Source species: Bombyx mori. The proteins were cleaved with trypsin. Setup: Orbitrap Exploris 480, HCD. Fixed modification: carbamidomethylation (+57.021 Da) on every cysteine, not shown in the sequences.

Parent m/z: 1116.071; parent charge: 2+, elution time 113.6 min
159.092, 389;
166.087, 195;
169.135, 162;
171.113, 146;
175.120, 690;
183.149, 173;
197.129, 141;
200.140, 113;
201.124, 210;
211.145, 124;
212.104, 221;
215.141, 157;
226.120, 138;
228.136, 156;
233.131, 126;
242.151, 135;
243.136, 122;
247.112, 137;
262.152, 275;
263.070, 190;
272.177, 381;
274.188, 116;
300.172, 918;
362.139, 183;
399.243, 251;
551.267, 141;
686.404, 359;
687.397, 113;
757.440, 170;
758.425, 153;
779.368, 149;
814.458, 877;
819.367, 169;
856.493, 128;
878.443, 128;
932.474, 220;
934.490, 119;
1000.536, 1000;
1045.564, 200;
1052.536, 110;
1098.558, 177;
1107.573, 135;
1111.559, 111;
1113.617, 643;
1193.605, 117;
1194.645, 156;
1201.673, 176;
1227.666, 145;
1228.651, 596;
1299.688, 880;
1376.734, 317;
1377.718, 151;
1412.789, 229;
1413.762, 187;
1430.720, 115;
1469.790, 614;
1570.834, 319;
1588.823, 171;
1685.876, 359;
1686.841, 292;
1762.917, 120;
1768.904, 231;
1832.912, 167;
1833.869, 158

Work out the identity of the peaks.
175.120: y1
274.188: y2
686.404: y6
757.440: y7
814.458: y8
1000.536: y9
1113.617: y10
1228.651: y11
1299.688: y12
1412.789: y13
1469.790: y14
1570.834: y15
1685.876: y16
1832.912: y17
300.172: b2
399.243: b3
819.367: b7
932.474: b8
1768.904: y17-64
272.177: a2
1107.573: parent-17^2
171.113: int. GL
242.151: int. QI
247.112: int. VM[Oxidation]
263.070: int. M[Oxidation]D
362.139: int. VM[Oxidation]D
159.092: imm(W)

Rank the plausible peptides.
LWVM[Oxidation]DTGLADIWGAGNQIVR
Chance of being right: 0.99
Other possibilities: none close